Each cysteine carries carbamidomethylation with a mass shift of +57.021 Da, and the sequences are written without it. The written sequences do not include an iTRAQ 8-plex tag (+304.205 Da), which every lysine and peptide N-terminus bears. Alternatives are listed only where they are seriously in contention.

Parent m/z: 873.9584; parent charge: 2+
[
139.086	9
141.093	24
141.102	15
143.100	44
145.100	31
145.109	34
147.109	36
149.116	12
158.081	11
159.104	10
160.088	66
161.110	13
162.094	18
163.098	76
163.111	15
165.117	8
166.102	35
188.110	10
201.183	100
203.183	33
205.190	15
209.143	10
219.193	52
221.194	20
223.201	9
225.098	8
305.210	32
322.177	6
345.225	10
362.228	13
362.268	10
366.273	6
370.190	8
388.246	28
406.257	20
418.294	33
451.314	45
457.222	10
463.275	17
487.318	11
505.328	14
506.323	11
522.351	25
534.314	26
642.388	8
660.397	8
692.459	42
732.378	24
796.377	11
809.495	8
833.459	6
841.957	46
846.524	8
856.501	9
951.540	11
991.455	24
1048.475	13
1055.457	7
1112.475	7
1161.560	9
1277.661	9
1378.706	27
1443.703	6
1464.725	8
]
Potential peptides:
1) TGAM[Oxidation]DSGDGIAK 99%
Calculated mass: 1745.9079 Da
Matched intensity: 30%
Backbone bonds with an ion: 8 of 11
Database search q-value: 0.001
Fragment ions:
- cleaved tag, 305.210
- b1, 406.257
- y1, 451.314
- b2, 463.275
- y2-NH3, 505.328
- a3, 506.323
- y2, 522.351
- b3, 534.314
- y4, 692.459
- b5-CH4SO, 732.378
- b5, 796.377
- p-CH4SO(2+), 841.957
- y7, 951.540
- b8-CH4SO, 991.455
- b9-CH4SO, 1048.475
- b8, 1055.457
- b9, 1112.475
- b10-CH4SO, 1161.560
- y11-CH4SO, 1277.661

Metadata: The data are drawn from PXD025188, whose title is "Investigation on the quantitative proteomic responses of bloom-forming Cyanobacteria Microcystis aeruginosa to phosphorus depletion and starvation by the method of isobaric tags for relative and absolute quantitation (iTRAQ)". The biological material was derived from Microcystis aeruginosa. The sample: strain: FACHB-905; material: cells; medium: BG-11 with varied phosphorus; time: 7 days; mixed conditions: phosphorus 5.4 mg/L (2 replicates), 0.054 mg/L (3 replicates), 0 mg/L (3 replicates); fraction: SCX fraction 7. The protease here was trypsin. Run on Q Exactive HF, fragmented with HCD.